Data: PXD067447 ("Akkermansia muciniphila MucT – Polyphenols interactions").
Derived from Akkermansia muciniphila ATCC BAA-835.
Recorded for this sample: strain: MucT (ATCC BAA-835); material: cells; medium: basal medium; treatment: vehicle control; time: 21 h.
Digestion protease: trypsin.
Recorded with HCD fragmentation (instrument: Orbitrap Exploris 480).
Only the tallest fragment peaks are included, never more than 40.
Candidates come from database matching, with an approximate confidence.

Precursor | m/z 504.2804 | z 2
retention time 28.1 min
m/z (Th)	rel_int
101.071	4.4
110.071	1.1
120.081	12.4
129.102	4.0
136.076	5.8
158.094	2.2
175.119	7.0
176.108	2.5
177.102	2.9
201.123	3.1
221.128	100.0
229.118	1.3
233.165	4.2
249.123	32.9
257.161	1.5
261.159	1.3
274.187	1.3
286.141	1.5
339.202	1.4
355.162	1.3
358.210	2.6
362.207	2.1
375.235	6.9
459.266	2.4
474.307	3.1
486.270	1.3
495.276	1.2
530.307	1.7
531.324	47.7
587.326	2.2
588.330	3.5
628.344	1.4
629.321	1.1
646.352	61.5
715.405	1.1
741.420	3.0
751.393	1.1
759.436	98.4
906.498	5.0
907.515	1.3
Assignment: TFLDGVTVR (confidence 99%)
Chemical formula: C45H74N12O14
Calculated monoisotopic mass: 1006.5447 Da
Precursor error: +1.5 ppm
Share of listed intensity explained: 91%
Bonds covered: 8 of 8
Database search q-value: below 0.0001
Organism: Akkermansia muciniphila
Observed mass: 1006.546 Da
Residues the ladder does not order: none
Fragment assignments:
120.081,Imm-F
158.094,y1-NH3
175.119,y1
201.123,VT internal
221.128,a2
229.118,LD internal
233.165,FL-CO internal
249.123,b2
257.161,y2-NH3
261.159,FL internal
274.187,y2
286.141,LDG internal
358.210,y3-NH3
362.207,b3
375.235,y3
474.307,y4
495.276,parent-H2O++
531.324,y5
628.344,y6-H2O
629.321,y6-NH3
646.352,y6
741.420,y7-H2O
759.436,y7
906.498,y8